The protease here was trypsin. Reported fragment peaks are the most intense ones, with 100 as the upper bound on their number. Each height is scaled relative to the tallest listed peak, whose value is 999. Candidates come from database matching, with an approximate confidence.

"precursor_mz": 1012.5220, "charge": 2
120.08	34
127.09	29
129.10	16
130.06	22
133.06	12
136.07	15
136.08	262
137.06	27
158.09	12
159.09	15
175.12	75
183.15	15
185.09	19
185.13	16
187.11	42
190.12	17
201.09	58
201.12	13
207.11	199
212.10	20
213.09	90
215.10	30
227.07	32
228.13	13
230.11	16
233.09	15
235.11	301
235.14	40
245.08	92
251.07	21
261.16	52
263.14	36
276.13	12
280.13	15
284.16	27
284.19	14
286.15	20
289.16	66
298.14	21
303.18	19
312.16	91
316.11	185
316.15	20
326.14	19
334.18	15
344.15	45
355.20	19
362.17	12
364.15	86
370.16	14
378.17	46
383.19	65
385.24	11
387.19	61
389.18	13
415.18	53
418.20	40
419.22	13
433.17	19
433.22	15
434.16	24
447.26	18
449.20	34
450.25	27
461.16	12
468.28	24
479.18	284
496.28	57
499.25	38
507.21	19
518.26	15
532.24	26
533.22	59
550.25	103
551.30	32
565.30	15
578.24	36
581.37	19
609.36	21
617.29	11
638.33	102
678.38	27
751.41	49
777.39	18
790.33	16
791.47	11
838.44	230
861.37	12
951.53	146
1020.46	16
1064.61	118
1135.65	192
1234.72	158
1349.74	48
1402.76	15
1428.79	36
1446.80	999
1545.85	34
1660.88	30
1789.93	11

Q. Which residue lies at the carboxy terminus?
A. Arginine [R].

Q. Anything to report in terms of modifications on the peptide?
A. None to report.

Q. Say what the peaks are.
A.
m/z 120.08: immonium F
m/z 136.08: immonium Y
m/z 158.09: y1-NH3
m/z 175.12: y1
m/z 185.09: int PD-CO
m/z 185.13: int AL
m/z 187.11: int DV-CO
m/z 201.09: int AE
m/z 201.12: int LS
m/z 207.11: a2
m/z 213.09: int PD
m/z 215.10: int DV
m/z 227.07: int ED-H2O
m/z 235.11: b2
m/z 245.08: int ED
m/z 276.13: int FQ
m/z 286.15: y2-NH3
m/z 303.18: y2
m/z 312.16: int DVP
m/z 316.11: int AED
m/z 326.14: int EDV-H2O
m/z 344.15: int EDV
m/z 364.15: b3
m/z 383.19: int PDVA
m/z 385.24: int ALLS
m/z 415.18: int AEDV
m/z 433.22: y3-NH3
m/z 450.25: y3
m/z 461.16: b4-H2O
m/z 479.18: b4
m/z 496.28: int PDVAL
m/z 550.25: a5
m/z 578.24: b5
m/z 609.36: int PDVALL
m/z 638.33: y5
m/z 751.41: y6
m/z 790.33: b7
m/z 838.44: y7
m/z 951.53: y8
m/z 1064.61: y9
m/z 1135.65: y10
m/z 1234.72: y11
m/z 1349.74: y12
m/z 1428.79: y13-H2O
m/z 1446.80: y13
m/z 1545.85: y14
m/z 1660.88: y15
m/z 1789.93: y16

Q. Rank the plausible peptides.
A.
1. YAEDVPDVALLSISTFQR: very high, 99%

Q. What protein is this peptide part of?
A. AP-3 complex subunit beta-1 (PTSG_10835, F2URI3, Salpingoeca rosetta), residues 109 to 126.

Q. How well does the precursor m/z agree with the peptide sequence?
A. The error is +1.6 ppm, given a calculated m/z of 1012.5204.

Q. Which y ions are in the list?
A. y1, y2, y3, y5, y6, y7, y8, y9, y10, y11, y12, y13, y14, y15 and y16.